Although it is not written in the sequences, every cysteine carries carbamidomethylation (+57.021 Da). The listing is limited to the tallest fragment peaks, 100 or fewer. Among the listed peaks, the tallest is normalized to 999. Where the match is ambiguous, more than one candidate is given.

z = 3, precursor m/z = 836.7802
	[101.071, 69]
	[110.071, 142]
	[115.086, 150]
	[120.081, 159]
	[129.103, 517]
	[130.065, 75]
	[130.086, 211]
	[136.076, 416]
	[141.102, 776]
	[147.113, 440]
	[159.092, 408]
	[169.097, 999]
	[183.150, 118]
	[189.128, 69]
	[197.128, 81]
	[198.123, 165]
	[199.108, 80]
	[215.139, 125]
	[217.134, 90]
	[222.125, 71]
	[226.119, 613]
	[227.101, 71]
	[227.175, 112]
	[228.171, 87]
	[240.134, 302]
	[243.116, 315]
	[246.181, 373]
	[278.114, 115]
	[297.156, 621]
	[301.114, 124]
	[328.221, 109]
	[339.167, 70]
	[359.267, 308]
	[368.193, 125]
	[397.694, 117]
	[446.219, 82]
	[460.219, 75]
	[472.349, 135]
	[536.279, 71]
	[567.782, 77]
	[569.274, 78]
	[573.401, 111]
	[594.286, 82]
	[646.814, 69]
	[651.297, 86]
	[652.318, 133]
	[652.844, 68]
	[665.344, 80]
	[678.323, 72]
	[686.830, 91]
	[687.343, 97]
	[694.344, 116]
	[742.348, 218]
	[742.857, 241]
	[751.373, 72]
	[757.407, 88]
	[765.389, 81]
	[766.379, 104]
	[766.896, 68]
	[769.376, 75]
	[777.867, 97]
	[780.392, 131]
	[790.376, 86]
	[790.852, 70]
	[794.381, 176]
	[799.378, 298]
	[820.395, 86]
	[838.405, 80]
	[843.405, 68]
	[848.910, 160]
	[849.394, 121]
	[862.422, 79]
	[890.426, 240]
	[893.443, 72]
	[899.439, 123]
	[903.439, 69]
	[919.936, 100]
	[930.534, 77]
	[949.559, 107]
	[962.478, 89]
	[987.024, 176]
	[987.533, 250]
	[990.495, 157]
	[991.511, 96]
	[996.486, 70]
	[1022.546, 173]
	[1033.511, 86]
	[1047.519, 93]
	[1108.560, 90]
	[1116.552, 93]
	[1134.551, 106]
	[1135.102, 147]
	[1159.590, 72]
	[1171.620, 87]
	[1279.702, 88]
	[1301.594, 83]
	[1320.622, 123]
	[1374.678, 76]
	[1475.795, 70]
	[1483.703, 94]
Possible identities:
* APAPQAPERDPVGSWYNVTILVK (confidence 0.99)
PTMs: none
Formula: C115H178N30O33
Calculated mass: 2507.3173 Da
Precursor mass error: +0.6 ppm
Share of listed intensity explained: 47%
Observed mass: 2507.319 Da
Marked peaks:
| m/z | ion |
|---|---|
| 101.071 | Q immonium |
| 129.103 | y1-H2O |
| 130.086 | y1-NH3 |
| 136.076 | Y immonium |
| 141.102 | a2 |
| 147.113 | y1 |
| 159.092 | W immonium |
| 169.097 | b2 |
| 222.125 | b3-H2O |
| 228.171 | y2-H2O |
| 240.134 | b3 |
| 246.181 | y2 |
| 297.156 | int. APQ |
| 328.221 | y6-NH3++ |
| 359.267 | y3 |
| 368.193 | int. APQA |
| 472.349 | y4 |
| 536.279 | b6 |
| 573.401 | y5 |
| 687.343 | b14++ |
| 780.392 | b15++ |
| 949.559 | y8 |
| 987.024 | y17++ |
| 987.533 | y17++ isotope |
| 1022.546 | y18++ |
| 1033.511 | b10 |
| 1135.102 | y20++ |
| 1279.702 | y11 |

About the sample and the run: Experimental condition: run type: standard. The fragmentation method was HCD. Source: synthetic peptides.